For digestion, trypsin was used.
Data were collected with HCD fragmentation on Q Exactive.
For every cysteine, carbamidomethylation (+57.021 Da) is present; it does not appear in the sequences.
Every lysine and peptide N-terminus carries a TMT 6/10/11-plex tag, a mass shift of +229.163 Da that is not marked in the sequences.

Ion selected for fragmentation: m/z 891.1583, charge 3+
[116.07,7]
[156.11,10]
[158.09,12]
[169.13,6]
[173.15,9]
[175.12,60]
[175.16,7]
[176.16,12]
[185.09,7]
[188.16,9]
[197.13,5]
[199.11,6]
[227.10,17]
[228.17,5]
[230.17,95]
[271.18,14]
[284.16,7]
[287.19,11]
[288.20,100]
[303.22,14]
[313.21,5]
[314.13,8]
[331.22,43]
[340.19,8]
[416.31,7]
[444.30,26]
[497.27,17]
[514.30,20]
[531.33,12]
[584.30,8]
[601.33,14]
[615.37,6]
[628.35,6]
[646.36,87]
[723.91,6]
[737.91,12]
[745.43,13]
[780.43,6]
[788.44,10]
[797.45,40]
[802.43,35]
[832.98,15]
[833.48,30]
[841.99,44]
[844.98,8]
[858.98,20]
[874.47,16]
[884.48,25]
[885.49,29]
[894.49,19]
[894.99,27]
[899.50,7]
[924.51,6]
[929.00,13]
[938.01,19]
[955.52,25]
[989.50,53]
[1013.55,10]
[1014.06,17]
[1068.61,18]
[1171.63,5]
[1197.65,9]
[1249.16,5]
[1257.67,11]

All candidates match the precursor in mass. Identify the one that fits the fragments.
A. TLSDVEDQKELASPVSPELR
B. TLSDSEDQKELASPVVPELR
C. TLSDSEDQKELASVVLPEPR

It's A: TLSDVEDQKELASPVSPELR. Looking at matched b and y ions, we get 24 for A, 9 for B and 7 for C.

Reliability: high, 99%
Fragment ions: [(158.09, "y1-NH3"), (169.13, "internal PV-CO"), (175.12, "y1"), (185.09, "internal SP"), (197.13, "internal PV"), (199.11, "internal PE-CO"), (227.10, "internal PE"), (230.17, "cleaved tag"), (271.18, "y2-NH3"), (284.16, "internal SPV"), (288.20, "y2"), (303.22, "a1"), (314.13, "internal SPE"), (331.22, "b1"), (340.19, "internal PEL"), (416.31, "a2"), (444.30, "b2"), (497.27, "y4-NH3"), (514.30, "y4"), (531.33, "b3"), (584.30, "y5-NH3"), (601.33, "y5"), (615.37, "internal QKE"), (628.35, "b4-H2O"), (646.36, "b4"), (737.91, "b9++"), (745.43, "b5"), (780.43, "y7-NH3"), (797.45, "y7"), (802.43, "b10++"), (832.98, "y13-H2O++"), (833.48, "y13-NH3++"), (841.99, "y13++"), (858.98, "b11++"), (874.47, "b6"), (884.48, "y8"), (885.49, "p-NH3+++"), (894.49, "b12++"), (894.99, "b12++ M+1"), (899.50, "y14++"), (929.00, "b13-H2O++"), (938.01, "b13++"), (955.52, "y9"), (989.50, "b7"), (1013.55, "y16++"), (1014.06, "y16++ M+1"), (1068.61, "y10"), (1197.65, "y11")]